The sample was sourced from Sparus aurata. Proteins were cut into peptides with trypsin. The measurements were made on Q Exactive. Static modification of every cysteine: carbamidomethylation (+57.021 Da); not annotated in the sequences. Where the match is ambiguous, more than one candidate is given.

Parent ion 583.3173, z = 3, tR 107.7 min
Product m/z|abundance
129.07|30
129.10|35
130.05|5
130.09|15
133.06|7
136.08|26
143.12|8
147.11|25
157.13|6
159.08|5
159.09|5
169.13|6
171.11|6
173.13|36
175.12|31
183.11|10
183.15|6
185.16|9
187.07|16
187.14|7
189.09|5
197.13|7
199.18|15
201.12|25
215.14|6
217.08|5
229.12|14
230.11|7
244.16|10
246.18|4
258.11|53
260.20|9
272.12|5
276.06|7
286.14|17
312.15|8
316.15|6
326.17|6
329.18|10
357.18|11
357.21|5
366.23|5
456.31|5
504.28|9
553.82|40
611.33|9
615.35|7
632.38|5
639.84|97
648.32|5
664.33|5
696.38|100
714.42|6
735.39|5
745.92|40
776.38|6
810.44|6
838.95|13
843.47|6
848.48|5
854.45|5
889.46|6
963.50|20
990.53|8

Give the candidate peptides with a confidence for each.
AGEVLGDVFEVSTIRR
Chance of being right: 99%
Lower-ranked matches: nothing close

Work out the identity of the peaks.
129.07 (b2+), 143.12 (int LG-CO), 159.08 (int GE-CO), 171.11 (int LG), 175.12 (y1+), 187.07 (int GE), 187.14 (int TI-CO), 189.09 (int ST), 197.13 (int TI-H2O), 201.12 (int EV-CO), 215.14 (int TI), 229.12 (int EV), 230.11 (a3+), 258.11 (b3+), 272.12 (int GDV), 286.14 (int GEV), 316.15 (int EVS), 329.18 (a4+), 357.18 (b4+), 366.23 (y6++), 504.28 (y8++), 553.82 (y9++), 611.33 (y10++), 615.35 (y5-NH3+), 632.38 (y5+), 639.84 (y11++), 696.38 (y12++), 714.42 (y6-NH3+), 745.92 (y13++), 810.44 (y14++), 838.95 (y15++), 843.47 (y7-NH3+), 990.53 (y8-NH3+)

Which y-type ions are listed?
y1, y5, y6, y8, y9, y10, y11, y12, y13, y14 and y15.